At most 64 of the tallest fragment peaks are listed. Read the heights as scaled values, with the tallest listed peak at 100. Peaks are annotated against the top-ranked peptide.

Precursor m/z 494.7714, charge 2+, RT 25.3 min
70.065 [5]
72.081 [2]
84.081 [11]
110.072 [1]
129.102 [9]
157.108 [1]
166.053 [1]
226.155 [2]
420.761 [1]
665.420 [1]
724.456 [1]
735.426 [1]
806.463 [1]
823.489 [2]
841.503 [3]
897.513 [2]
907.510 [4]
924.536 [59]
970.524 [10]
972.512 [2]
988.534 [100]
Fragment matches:
166.053: y1
665.420: b6
823.489: b8
735.426: b7-17
806.463: b8-17
988.534: p
70.065: Imm-P
72.081: Imm-V
Peptide candidates:
1) RVGPVRSAM(ox) [90%]
Chemical formula: C40H73N15O12S
Calculated monoisotopic mass: 987.5284 Da
Matched intensity: 52%
Protein: Tribbles homolog 1 (TRIB1, Q96RU8)
Position in protein: 2-10
Protein's organism: Homo sapiens
Measured neutral mass: 987.528 Da
Residues whose order the peaks leave open: R1-R6, S7-A8

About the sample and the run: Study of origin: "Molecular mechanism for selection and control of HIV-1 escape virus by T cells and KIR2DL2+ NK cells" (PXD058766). The study's record names Homo sapiens and Human immunodeficiency virus 1. The sample: strain: CD4.221-C*12:02; material: B lymphoblastoid cells; treatment: HIV-1 NL4-3 PolV472A infection; genotype: virus Pol V472A mutant; time: 3 days post infection; extract: HLA class I peptides (W6/32 immunoprecipitation); fraction: even fraction pool. A protease was not used on the sample before the peptides were measured. The spectra were recorded on Q Exactive HF.